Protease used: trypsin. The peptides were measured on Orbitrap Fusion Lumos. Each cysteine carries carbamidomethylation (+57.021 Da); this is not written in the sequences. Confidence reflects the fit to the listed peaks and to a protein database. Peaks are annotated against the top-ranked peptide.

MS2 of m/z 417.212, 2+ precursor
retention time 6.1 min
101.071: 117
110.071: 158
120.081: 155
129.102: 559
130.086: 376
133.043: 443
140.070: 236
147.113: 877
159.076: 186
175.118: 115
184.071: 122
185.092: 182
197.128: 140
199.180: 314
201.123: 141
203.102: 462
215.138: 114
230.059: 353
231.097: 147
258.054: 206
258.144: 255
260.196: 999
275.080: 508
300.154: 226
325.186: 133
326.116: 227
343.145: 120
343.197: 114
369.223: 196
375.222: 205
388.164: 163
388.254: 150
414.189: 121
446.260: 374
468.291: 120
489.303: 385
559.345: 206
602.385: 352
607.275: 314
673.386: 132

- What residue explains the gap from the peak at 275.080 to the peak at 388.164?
  The gap amounts to 113.084; the matching residue is leucine or isoleucine (L/I) at residue mass 113.084.

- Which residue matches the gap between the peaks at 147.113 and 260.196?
  It works out to 113.083, which fits leucine or isoleucine (L/I) (residue mass 113.084).

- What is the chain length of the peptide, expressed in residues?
  Residue count: 7.

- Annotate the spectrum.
  129.102: y1-H2O; 130.086: y1-NH3; 133.043: a1; 147.113: y1; 258.054: b2-NH3; 260.196: y2; 275.080: b2; 300.154: internal IAD; 375.222: y3; 388.164: b3; 446.260: y4; 559.345: y5; 673.386: y6

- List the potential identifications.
  CNIADIK (99%)

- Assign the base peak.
  m/z 260.196, ion y2, the last 2 residues (IK), charge 1+.

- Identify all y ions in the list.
  y1, y2, y3, y4, y5 and y6.